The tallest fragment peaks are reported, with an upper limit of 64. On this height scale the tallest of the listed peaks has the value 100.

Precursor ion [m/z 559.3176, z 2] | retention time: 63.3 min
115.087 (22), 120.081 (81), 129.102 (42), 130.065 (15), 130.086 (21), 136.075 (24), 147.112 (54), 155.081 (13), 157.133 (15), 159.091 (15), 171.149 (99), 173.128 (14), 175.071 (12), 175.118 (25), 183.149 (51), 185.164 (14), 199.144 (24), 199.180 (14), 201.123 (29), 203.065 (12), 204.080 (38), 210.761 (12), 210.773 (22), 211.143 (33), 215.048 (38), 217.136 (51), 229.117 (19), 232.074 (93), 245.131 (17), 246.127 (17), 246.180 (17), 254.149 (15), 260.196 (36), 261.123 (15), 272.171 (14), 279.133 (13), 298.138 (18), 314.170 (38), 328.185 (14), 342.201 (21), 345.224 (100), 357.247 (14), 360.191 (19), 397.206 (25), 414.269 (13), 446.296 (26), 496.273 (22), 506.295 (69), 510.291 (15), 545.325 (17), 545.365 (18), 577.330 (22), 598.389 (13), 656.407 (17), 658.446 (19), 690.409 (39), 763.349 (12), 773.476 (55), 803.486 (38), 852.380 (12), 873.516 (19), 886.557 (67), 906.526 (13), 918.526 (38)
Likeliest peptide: AC[+57.0215]LDLVSVLK
Probability: 0.99
Runners-up: nothing close
Mods: carbamidomethylation on C2; Chemical formula: C49H88N12O15S; Calculated mass: 1116.6213 Da; Intensity explained: 27%; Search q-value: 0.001; Protein: Endothelin-converting enzyme 1-like (LOC116291405, A0A6P8HDF4); Residues whose order the peaks leave open: A1-C2, S7-V8
Explained peaks:
129.10,y1-H2O
130.09,y1-NH3
147.11,y1
204.08,a2
232.07,b2
260.20,y2
328.19,int DLV
342.20,int LDL
446.30,y4
545.37,y5
658.45,y6
773.48,y7
886.56,y8
Another precursor seems to contribute: VVDLLAPYVK, charge 2, m/z 558.84; its peaks: b2 199.14, y2 246.18, b3 314.17, y4 506.30, y5 577.33, y8 918.53

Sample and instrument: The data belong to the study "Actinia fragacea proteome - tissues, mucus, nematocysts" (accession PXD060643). The sample was prepared from Actinia fragacea. The peptides result from digestion with trypsin. Acquired on Q Exactive HF.